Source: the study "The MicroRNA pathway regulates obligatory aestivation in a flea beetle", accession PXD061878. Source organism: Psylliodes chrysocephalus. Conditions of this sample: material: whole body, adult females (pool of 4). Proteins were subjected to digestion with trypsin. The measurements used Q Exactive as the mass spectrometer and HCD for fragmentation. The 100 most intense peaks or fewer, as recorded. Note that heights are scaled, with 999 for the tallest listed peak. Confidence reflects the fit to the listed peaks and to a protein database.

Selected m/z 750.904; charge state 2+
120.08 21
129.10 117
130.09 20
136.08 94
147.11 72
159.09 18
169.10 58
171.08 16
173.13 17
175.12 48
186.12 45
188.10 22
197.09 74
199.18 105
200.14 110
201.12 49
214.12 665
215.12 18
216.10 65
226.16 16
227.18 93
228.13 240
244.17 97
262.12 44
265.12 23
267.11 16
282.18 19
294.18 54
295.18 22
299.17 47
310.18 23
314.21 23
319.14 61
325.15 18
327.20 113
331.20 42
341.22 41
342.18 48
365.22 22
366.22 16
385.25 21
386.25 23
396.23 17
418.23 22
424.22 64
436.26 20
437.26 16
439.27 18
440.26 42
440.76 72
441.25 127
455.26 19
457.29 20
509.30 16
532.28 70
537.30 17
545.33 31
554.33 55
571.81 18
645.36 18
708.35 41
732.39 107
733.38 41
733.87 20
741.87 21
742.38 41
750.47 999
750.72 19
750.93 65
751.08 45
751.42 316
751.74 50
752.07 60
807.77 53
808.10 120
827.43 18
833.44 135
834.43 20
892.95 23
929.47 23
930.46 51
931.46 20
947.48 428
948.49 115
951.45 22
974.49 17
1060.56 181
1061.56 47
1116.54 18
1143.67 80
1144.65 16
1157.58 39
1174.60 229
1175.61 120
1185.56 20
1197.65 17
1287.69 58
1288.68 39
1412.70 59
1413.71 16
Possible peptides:
1. VNININTSLNSSPK (prob. 0.99)
Mods: none
Elemental formula: C63H109N19O23
Explained intensity: 54%
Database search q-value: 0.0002
Source protein: ENTH domain-containing protein (PSYICH_LOCUS4101, A0A9P0CNY9)
Position in protein: 258-271
Organism: Psylliodes chrysocephalus
Stretches of unproven order: V1-N2
Ions assigned: y1-H2O (129.10), y1-NH3 (130.09), y1 (147.11), SL-CO internal (173.13), a2 (186.12), NT-CO internal (188.10), b2-NH3 (197.09), NI-CO internal (200.14), SL internal (201.12), b2 (214.12), b2 M+1 (215.12), NT internal (216.10), y2-H2O (226.16), NI internal (228.13), y2 (244.17), b3-NH3 (310.18), b3 (327.20), y3 (331.20), INI internal (341.22), NIN internal (342.18), y4 (418.23), b4-NH3 (424.22), b4 (441.25), NINI internal (455.26), y5 (532.28), b5-NH3 (537.30), b5 (554.33), y6 (645.36), y7 (732.39), y7 M+1 (733.38), parent-NH3 2+ (742.38), y8 (833.44), y9-H2O (929.47), y9-NH3 (930.46), y9-NH3 M+1 (931.46), y9 (947.48), y9 M+1 (948.49), y10 (1060.56), y10 M+1 (1061.56), y11-NH3 (1157.58), y11 (1174.60), y11 M+1 (1175.61), y12 (1287.69)